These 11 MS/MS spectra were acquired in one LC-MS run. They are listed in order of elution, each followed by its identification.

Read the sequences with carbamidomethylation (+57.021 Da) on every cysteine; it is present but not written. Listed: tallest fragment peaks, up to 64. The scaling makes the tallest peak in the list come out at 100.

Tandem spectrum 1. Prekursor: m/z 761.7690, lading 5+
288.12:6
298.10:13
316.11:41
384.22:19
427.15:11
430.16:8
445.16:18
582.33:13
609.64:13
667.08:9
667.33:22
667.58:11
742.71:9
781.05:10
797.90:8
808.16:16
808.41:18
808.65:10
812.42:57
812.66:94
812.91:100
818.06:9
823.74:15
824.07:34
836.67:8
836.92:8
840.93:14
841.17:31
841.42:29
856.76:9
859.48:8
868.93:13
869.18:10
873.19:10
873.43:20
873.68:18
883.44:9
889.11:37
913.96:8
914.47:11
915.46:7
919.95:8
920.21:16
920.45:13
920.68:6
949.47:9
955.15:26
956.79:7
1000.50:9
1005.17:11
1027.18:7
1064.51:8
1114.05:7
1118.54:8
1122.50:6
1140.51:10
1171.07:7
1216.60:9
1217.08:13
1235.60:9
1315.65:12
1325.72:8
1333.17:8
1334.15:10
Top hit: (ac)-SGEENPASKPTPVQDVQGDGRWMSLHHRFVADSK
Est. probability: 0.90
Mods: acetylation on the N-terminus
Molecular formula: C163H250N50O54S
Calculated monoisotopic mass: 3803.8074 Da
Share of listed intensity explained: 32%
Peak identities: 288.12 -> a3, 298.10 -> b3-18, 316.11 -> b3, 384.22 -> internal PASK, 427.15 -> b4-18, 430.16 -> internal GEEN, 445.16 -> b4, 582.33 -> internal PASKPT, 609.64 -> y15^3+, 742.71 -> y19^3+, 781.05 -> y20^3+, 823.74 -> y21^3+, 824.07 -> y21^3+ M+1, 856.76 -> y22^3+, 889.11 -> y23^3+, 913.96 -> y15^2+, 914.47 -> y15^2+ M+1, 955.15 -> y25^3+, 1122.50 -> b11-18, 1140.51 -> b11, 1171.07 -> y20^2+, 1333.17 -> y23^2+

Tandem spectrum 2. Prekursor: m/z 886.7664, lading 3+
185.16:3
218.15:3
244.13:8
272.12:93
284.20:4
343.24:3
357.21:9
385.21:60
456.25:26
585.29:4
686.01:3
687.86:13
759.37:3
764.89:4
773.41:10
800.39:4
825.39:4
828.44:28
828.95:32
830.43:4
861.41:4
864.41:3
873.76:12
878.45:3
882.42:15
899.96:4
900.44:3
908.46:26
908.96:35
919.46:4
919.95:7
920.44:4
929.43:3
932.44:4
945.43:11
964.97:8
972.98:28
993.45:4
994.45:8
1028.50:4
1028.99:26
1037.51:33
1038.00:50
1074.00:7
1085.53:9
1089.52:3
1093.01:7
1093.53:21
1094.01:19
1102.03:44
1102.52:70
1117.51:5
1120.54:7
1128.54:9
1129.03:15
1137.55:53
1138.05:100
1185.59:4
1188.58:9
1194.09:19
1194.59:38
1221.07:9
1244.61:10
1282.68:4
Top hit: (carb)-EVLAEEECPALGTQERLSRGGDAK
Est. probability: 0.90
Mods: carbamylation on the N-terminus
Molecular formula: C108H180N34O42S
Calculated monoisotopic mass: 2657.2715 Da
Share of listed intensity explained: 81%
Peak identities: 218.15 -> y2, 244.13 -> a2, 272.12 -> b2, 284.20 -> internal VLA, 357.21 -> a3, 385.21 -> b3, 456.25 -> b4, 585.29 -> b5, 687.86 -> y13^2+, 828.44 -> y16^2+, 828.95 -> y16^2+ M+1, 899.96 -> y17-17^2+, 908.46 -> y17^2+, 908.96 -> y17^2+ M+1, 972.98 -> y18^2+, 1028.50 -> b18^2+, 1028.99 -> y19-17^2+, 1037.51 -> y19^2+, 1038.00 -> y19^2+ M+1, 1093.01 -> y20-18^2+, 1093.53 -> y20-17^2+, 1102.03 -> y20^2+, 1102.52 -> y20^2+ M+1, 1128.54 -> y21-18^2+, 1129.03 -> y21-17^2+, 1137.55 -> y21^2+, 1138.05 -> y21^2+ M+1, 1185.59 -> y22-17^2+, 1194.09 -> y22^2+, 1194.59 -> y22^2+ M+1, 1221.07 -> b22^2+

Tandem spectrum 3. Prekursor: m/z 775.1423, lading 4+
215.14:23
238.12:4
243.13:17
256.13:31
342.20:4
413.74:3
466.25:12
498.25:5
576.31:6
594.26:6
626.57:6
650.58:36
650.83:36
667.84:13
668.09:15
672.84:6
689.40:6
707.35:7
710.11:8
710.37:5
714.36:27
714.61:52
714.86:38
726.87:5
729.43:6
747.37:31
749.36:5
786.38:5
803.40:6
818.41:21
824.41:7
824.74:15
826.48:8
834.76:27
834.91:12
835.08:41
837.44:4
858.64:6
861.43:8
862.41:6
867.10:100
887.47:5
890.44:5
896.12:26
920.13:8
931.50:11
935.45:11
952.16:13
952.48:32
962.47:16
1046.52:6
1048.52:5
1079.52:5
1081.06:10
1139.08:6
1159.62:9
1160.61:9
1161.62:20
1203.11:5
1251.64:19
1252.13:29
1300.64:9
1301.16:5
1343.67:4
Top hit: LEPASPPEDTSAEVSRATVLDLAGNARSDK with an M+1 precursor
Est. probability: 0.90
Mods: none
Molecular formula: C129H214N38O50
Calculated monoisotopic mass: 3095.5371 Da
Share of listed intensity explained: 58%
Peak identities: 215.14 -> a2, 238.12 -> internal PAS-18, 243.13 -> b2, 256.13 -> internal PAS, 342.20 -> internal LDL, 466.25 -> y9^2+, 498.25 -> b5, 576.31 -> y5, 714.36 -> y28^4+, 714.61 -> y28^4+ M+1, 714.86 -> y28^4+ M+2, 747.37 -> y7, 803.40 -> b8-18, 818.41 -> y8, 834.76 -> y24^3+, 837.44 -> y16^2+, 867.10 -> y25^3+, 896.12 -> y26^3+, 931.50 -> y9, 952.16 -> y28^3+, 1046.52 -> y10, 1081.06 -> y21^2+, 1159.62 -> y11, 1160.61 -> y11 M+1, 1203.11 -> y23^2+, 1251.64 -> y24^2+, 1252.13 -> b25-18^2+, 1343.67 -> y26^2+

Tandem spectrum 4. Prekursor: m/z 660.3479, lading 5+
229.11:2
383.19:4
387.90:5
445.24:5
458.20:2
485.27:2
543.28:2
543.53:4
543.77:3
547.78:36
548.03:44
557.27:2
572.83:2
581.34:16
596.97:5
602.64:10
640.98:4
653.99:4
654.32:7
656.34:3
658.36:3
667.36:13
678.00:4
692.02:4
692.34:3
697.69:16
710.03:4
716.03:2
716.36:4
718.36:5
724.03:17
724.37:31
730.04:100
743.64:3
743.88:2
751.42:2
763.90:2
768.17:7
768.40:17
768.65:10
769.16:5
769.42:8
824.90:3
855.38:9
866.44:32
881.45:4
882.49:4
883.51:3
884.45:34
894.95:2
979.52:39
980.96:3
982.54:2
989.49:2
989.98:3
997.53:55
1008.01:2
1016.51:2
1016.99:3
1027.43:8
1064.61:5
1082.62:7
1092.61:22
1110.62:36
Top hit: EVVVRADDLLPLGDQTQDGDFGSRLRGRGR
Est. probability: 0.90
Mods: none
Molecular formula: C138H229N47O47
Calculated monoisotopic mass: 3296.6974 Da
Share of listed intensity explained: 61%
Peak identities: 383.19 -> internal PLGD, 387.90 -> y10^3+, 445.24 -> y12^3+, 458.20 -> internal RADD, 572.83 -> y10-17^2+, 581.34 -> y10^2+, 602.64 -> y16^3+, 640.98 -> y17^3+, 658.36 -> y12-18^2+, 667.36 -> y12^2+, 697.69 -> y19^3+, 716.36 -> y13-17^2+, 730.04 -> y20^3+, 751.42 -> b7-18, 769.42 -> b7, 866.44 -> b8-18, 884.45 -> b8, 894.95 -> y16-17^2+, 979.52 -> b9-18, 980.96 -> y18-17^2+, 989.49 -> y18^2+, 989.98 -> y18^2+ M+1, 997.53 -> b9, 1082.62 -> a10, 1092.61 -> b10-18, 1110.62 -> b10

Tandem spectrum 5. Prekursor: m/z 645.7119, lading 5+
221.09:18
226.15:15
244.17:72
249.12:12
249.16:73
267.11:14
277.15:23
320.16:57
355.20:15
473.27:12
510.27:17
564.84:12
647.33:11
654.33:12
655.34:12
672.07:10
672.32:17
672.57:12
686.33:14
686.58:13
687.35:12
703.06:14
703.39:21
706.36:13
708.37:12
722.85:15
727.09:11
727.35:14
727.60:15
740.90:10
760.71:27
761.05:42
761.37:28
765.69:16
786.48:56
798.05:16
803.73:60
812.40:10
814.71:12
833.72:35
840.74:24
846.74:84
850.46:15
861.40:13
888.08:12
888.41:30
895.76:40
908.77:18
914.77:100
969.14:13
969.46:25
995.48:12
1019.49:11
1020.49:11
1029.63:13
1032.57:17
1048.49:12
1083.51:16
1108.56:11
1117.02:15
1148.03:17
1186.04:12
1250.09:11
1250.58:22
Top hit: (carb)-YLYGFEEYCRSANIQFRTVHHHEPK
Est. probability: 0.90
Mods: carbamylation on the N-terminus
Molecular formula: C145H206N42O41S
Calculated monoisotopic mass: 3223.5046 Da
Share of listed intensity explained: 39%
Peak identities: 226.15 -> y2-18, 244.17 -> y2, 320.16 -> b2, 355.20 -> y3-18, 510.27 -> y4, 647.33 -> y5, 706.36 -> y17^3+, 708.37 -> y11^2+, 760.71 -> y18^3+, 761.05 -> y18^3+ M+1, 803.73 -> y19^3+, 846.74 -> y20^3+, 895.76 -> y21^3+, 914.77 -> y22^3+

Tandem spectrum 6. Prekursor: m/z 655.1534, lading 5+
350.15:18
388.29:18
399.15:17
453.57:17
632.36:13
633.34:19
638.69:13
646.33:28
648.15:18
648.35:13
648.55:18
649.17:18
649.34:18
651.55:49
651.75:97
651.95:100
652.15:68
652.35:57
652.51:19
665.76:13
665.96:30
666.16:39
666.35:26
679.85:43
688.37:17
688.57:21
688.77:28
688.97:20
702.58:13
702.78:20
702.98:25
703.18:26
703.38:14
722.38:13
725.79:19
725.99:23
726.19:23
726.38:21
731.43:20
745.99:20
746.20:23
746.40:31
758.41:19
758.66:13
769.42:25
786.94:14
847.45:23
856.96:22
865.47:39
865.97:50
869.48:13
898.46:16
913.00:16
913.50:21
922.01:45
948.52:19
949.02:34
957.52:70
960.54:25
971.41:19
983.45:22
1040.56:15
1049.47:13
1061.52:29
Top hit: ELSRKPDIYERLASALAPSIYEHEDIKK
Est. probability: 0.90
Mods: none
Molecular formula: C146H235N39O46
Calculated monoisotopic mass: 3270.7248 Da
Share of listed intensity explained: 48%
Peak identities: 388.29 -> y3, 453.57 -> y11^3+, 632.36 -> y5, 638.69 -> b17^3+, 651.55 -> precursor-18^5+, 651.75 -> precursor-17^5+, 651.95 -> precursor-17^5+ M+1, 652.15 -> precursor-17^5+ M+2, 679.85 -> y11^2+, 769.42 -> y6, 856.96 -> b15-17^2+, 865.47 -> b15^2+, 865.97 -> b15^2+ M+1, 898.46 -> y7, 913.00 -> b16-18^2+, 913.50 -> b16-17^2+, 922.01 -> b16^2+, 948.52 -> b17-18^2+, 949.02 -> b17-17^2+, 957.52 -> b17^2+, 1040.56 -> b19-18^2+, 1061.52 -> y8

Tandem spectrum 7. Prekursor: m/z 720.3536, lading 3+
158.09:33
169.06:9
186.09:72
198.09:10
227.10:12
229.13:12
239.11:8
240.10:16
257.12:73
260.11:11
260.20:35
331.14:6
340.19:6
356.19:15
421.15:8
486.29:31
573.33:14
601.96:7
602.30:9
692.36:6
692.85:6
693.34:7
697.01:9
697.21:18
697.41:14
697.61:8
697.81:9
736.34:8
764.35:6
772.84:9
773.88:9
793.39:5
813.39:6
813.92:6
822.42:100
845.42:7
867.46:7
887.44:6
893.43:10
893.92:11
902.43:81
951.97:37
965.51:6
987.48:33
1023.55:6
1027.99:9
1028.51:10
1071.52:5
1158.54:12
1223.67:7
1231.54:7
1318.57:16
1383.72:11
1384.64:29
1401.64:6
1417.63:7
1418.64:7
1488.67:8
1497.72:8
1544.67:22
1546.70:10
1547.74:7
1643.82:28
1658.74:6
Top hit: NAAVCPYCSLRFFSPELK
Est. probability: 0.99
Mods: only the fixed ones
Molecular formula: C97H147N25O27S2
Calculated monoisotopic mass: 2158.0340 Da
Share of listed intensity explained: 69%
Peak identities: 158.09 -> a2, 169.06 -> b2-17, 186.09 -> b2, 227.10 -> internal PE, 229.13 -> a3, 239.11 -> b3-18, 240.10 -> b3-17, 257.12 -> b3, 260.11 -> internal VC, 260.20 -> y2, 331.14 -> internal AVC, 340.19 -> internal PEL, 356.19 -> b4, 421.15 -> internal CPY, 486.29 -> y4, 573.33 -> y5, 692.36 -> y11^2+, 773.88 -> y12^2+, 822.42 -> y13^2+, 867.46 -> y7, 893.43 -> y14-18^2+, 893.92 -> y14-17^2+, 902.43 -> y14^2+, 951.97 -> y15^2+, 987.48 -> y16^2+, 1023.55 -> y8, 1223.67 -> y10, 1383.72 -> y11, 1643.82 -> y13

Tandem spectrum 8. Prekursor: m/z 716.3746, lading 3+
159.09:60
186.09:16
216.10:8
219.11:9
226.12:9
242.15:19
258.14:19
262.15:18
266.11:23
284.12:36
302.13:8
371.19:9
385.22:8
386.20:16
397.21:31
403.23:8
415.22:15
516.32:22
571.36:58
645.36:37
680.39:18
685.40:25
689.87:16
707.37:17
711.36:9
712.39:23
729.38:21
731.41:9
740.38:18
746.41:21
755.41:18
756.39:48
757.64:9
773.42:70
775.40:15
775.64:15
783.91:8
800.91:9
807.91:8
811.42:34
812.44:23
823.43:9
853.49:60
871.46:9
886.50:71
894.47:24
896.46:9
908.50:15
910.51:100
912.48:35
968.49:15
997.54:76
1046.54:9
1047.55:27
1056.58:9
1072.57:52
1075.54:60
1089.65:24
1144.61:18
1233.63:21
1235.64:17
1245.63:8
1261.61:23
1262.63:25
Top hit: APNRQLMTYWLQELQQK
Est. probability: 0.99
Mods: none
Molecular formula: C96H151N27O27S
Calculated monoisotopic mass: 2146.0993 Da
Share of listed intensity explained: 48%
Peak identities: 159.09 -> immonium W, 242.15 -> internal QL, 258.14 -> y2-17, 266.11 -> b3-17, 371.19 -> internal LQE, 385.22 -> y3-18, 386.20 -> y3-17, 397.21 -> b7-18^2+, 403.23 -> y3, 516.32 -> y4, 645.36 -> y5, 680.39 -> b6, 740.38 -> internal PNRQLM, 755.41 -> y6-18, 756.39 -> y6-17, 773.42 -> y6, 811.42 -> b7, 886.50 -> y7, 894.47 -> b8-18, 912.48 -> b8, 1072.57 -> y8, 1075.54 -> b9, 1235.64 -> y9, 1261.61 -> b10, 1262.63 -> b10 M+1

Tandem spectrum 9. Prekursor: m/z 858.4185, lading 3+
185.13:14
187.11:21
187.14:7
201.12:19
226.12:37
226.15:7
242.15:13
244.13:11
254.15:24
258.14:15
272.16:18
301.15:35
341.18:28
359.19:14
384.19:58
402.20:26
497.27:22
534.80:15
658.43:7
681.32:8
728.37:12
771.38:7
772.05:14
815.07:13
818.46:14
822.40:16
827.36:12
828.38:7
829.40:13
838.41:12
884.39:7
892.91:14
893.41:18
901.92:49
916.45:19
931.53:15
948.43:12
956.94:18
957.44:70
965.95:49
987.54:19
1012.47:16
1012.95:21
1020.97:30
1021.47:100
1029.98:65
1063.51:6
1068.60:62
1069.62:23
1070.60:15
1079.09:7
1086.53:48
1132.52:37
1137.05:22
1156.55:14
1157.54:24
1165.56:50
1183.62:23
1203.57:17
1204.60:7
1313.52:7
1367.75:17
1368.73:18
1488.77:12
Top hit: (carb)-SLGTIQQCCDAIDHLCRIIEK
Est. probability: 0.99
Mods: carbamylation on the N-terminus
Molecular formula: C105H177N33O36S3
Calculated monoisotopic mass: 2572.2196 Da
Share of listed intensity explained: 68%
Peak identities: 185.13 -> internal AI, 226.12 -> b2-18, 242.15 -> internal IQ, 244.13 -> b2, 254.15 -> internal LGT-18, 258.14 -> y2-18, 272.16 -> internal LGT, 301.15 -> b3, 384.19 -> b4-18, 402.20 -> b4, 497.27 -> b5-18, 534.80 -> y8^2+, 658.43 -> y5, 815.07 -> y20^3+, 818.46 -> y6, 892.91 -> y14-18^2+, 893.41 -> y14-17^2+, 901.92 -> y14^2+, 931.53 -> y7, 956.94 -> y15-18^2+, 957.44 -> y15-17^2+, 965.95 -> y15^2+, 1020.97 -> y16-18^2+, 1021.47 -> y16-17^2+, 1029.98 -> y16^2+, 1068.60 -> y8, 1086.53 -> y17^2+, 1137.05 -> y18^2+, 1156.55 -> y19-18^2+, 1165.56 -> y19^2+, 1183.62 -> y9, 1367.75 -> y11

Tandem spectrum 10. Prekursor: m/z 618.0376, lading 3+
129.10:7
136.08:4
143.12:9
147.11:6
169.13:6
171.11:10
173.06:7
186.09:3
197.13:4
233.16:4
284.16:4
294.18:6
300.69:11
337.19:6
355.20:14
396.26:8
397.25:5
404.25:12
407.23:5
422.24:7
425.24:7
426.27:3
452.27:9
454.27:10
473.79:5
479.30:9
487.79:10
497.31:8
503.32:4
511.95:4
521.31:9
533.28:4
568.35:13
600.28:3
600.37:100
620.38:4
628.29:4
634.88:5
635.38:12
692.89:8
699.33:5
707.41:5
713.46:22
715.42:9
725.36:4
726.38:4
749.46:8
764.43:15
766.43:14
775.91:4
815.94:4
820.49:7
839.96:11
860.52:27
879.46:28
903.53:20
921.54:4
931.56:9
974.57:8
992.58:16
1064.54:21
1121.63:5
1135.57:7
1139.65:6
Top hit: (pyro)-QVTIKPVATAFLPVSAVK
Est. probability: 0.99
Mods: cyclisation to pyroglutamate on the N-terminus
Molecular formula: C88H146N20O23
Calculated monoisotopic mass: 1851.0870 Da
Share of listed intensity explained: 59%
Peak identities: 129.10 -> y1-18, 143.12 -> internal VA-28, 147.11 -> y1, 169.13 -> internal PV-28, 171.11 -> internal VA, 197.13 -> internal PV, 284.16 -> a3, 300.69 -> y6^2+, 355.20 -> internal PVSA, 396.26 -> internal KPVA, 397.25 -> a4, 404.25 -> y4, 407.23 -> b4-18, 425.24 -> b4, 452.27 -> b9-18^2+, 454.27 -> internal PVSAV, 487.79 -> b10-18^2+, 503.32 -> y5, 600.37 -> y6, 713.46 -> y7, 749.46 -> b7, 820.49 -> b8, 860.52 -> y8, 903.53 -> b9-18, 921.54 -> b9, 931.56 -> y9, 974.57 -> b10-18, 992.58 -> b10, 1121.63 -> b11-18, 1139.65 -> b11

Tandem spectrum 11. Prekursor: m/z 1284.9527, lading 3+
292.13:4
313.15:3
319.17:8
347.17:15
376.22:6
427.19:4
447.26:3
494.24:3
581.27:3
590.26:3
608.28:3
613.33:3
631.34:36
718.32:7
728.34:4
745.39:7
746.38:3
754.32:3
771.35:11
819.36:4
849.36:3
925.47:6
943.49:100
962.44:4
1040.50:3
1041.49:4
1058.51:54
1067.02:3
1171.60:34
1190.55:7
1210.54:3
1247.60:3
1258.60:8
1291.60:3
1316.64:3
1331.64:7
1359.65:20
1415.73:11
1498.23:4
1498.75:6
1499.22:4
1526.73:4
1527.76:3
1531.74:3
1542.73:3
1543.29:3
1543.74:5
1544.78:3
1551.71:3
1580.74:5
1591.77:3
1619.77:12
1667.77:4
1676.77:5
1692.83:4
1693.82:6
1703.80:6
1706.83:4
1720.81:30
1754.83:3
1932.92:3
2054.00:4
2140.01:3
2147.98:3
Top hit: (carb)-FGVFNYSPFRTPYTPNSQYQMLLDPTNPSAGTAK
Est. probability: 0.99
Mods: carbamylation on the N-terminus
Molecular formula: C175H254N44O53S
Calculated monoisotopic mass: 3851.8254 Da
Share of listed intensity explained: 80%
Peak identities: 292.13 -> internal QY, 313.15 -> internal TPN, 319.17 -> a3, 347.17 -> b3, 376.22 -> y4, 427.19 -> internal PNSQ, 447.26 -> y5, 494.24 -> b4, 590.26 -> internal PNSQY, 608.28 -> b5, 613.33 -> y7-18, 631.34 -> y7, 718.32 -> internal PNSQYQ, 745.39 -> y8, 754.32 -> b6-17, 771.35 -> b6, 925.47 -> y10-18, 943.49 -> y10, 1040.50 -> y11-18, 1041.49 -> y11-17, 1058.51 -> y11, 1067.02 -> y20^2+, 1171.60 -> y12, 1190.55 -> y22-17^2+, 1247.60 -> y23^2+, 1258.60 -> b10, 1359.65 -> b11, 1415.73 -> y14, 1498.23 -> y27^2+, 1591.77 -> a13, 1619.77 -> b13, 1692.83 -> a14, 1703.80 -> b29^2+, 1706.83 -> y16, 1720.81 -> b14

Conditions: The sample was taken from Homo sapiens. The sample: strain: U2OS; treatment: hydroxyurea; time: 24 h; extract: His10-SUMO-2 conjugate purification (denaturing). Peptides were produced with trypsin as the protease. Fragmentation used: HCD.